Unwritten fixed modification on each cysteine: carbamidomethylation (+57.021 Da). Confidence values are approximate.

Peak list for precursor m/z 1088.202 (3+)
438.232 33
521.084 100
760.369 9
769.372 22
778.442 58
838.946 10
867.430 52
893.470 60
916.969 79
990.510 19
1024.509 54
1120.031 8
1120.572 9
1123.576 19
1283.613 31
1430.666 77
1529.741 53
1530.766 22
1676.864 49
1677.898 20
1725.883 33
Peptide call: VGEQICKDLHDKNPVVFCVMN(+0.98)GGLIFSGK
P(correct): 0.90
Mods: deamidation on N21
Chemical formula: C143H228N38O43S3
Monoisotopic mass: 3261.5985 Da
Intensity explained: 73%
Protein match: Hypoxanthine-guanine phosphoribosyltransferase (PP_0747, Q88PV1)
Position in protein: 31-59
Neutral mass: 3261.584 Da
Interpreted peaks:
438.232 33 y4
521.084 100 ?
760.369 9 b13-H2O++
769.372 22 b13++
778.442 58 y8
838.946 10 ?
867.430 52 b15++
893.470 60 y9
916.969 79 b16++
990.510 19 b17++
1024.509 54 y10
1120.031 8 ?
1120.572 9 ?
1123.576 19 y11
1283.613 31 y12
1430.666 77 y13
1529.741 53 y14
1530.766 22 ?
1676.864 49 ?
1677.898 20 ?
1725.883 33 y16

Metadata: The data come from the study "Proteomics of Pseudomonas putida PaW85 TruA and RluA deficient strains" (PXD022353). Taxon: Pseudomonas putida KT2440. Sample conditions: strain: PaW85 (KT2440 isogenic); material: whole cells; genotype: truA deletion; medium: M9 glucose + casamino acids; time: mid-log phase. The digest was prepared with trypsin. Acquisition was done on LTQ Orbitrap XL.